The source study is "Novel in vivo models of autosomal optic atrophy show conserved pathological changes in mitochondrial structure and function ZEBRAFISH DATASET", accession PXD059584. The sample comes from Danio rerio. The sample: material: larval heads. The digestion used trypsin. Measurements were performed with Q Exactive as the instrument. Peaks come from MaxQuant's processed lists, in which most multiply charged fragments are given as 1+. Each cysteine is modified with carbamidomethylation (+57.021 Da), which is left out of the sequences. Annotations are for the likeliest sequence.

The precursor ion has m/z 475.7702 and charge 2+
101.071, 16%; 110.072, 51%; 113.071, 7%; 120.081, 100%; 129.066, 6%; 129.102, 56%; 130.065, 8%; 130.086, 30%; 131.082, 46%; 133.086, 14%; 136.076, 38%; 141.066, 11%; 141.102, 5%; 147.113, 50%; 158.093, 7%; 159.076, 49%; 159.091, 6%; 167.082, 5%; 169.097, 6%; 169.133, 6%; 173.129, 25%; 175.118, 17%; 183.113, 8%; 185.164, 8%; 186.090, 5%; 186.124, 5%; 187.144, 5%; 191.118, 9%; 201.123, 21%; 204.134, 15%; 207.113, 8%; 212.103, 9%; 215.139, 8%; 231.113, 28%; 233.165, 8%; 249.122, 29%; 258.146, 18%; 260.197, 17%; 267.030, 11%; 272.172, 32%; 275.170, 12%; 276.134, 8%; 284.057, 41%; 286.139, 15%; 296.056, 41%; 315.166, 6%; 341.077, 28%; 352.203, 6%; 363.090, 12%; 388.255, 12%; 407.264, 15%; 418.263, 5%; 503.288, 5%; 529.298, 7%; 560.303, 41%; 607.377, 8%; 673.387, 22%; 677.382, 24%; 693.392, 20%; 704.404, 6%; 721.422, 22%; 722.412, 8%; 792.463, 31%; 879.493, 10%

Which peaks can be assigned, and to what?
147.113 y1 | 260.197 y2 | 407.264 y3 | 607.377 y5 | 721.422 y6 | 792.463 y7 | 879.493 y8 | 159.076 b2 | 129.102 y1-H2O | 130.086 y1-NH3 | 704.404 y6-NH3 | 141.066 b2-H2O | 212.103 b3-H2O | 131.082 a2 | 315.166 internal-NSL | 120.081 immonium F

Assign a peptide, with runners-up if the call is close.
ASANSLFLK
How sure: very strong, 99%
Could also be: none found

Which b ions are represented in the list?
b2.